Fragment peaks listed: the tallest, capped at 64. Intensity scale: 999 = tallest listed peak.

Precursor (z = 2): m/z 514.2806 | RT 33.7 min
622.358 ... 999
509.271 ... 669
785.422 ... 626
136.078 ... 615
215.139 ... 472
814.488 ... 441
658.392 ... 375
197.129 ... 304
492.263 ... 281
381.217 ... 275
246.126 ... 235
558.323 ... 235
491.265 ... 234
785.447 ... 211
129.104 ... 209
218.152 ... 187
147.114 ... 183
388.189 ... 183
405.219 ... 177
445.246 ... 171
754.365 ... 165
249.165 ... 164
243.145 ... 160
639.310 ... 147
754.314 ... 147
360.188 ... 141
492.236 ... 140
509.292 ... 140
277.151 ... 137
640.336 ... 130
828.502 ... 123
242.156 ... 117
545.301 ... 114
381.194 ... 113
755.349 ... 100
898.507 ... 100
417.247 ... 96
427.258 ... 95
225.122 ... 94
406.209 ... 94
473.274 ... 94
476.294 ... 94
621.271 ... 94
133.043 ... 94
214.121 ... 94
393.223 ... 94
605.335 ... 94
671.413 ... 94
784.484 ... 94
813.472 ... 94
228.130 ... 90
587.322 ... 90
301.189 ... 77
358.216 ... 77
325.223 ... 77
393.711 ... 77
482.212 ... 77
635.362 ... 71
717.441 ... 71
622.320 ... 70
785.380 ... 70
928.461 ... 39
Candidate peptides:
1) ELYIQYAK	99%
Formula: C49H74N10O14
Intensity explained: 43%
Organism: Pongo pygmaeus
Order taken from the database: none
Fragment ions:
| m/z | ion |
|---|---|
| 622.358 | y5 |
| 509.271 | y4 |
| 785.422 | y6 |
| 136.078 | immonium Y |
| 215.139 | a2 |
| 381.217 | y3 |
| 491.265 | y4-H2O |
| 129.104 | y1-H2O |
| 218.152 | y2 |
| 147.114 | y1 |
| 388.189 | b3-H2O |
| 898.507 | y7 |
| 225.122 | b2-H2O |
| 605.335 | y5-NH3 |

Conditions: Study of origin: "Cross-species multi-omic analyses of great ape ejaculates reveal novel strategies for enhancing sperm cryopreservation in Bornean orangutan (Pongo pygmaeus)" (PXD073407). The study's record names Pan troglodytes and Pongo pygmaeus. Cleavage enzyme: trypsin. Measured on Orbitrap Fusion.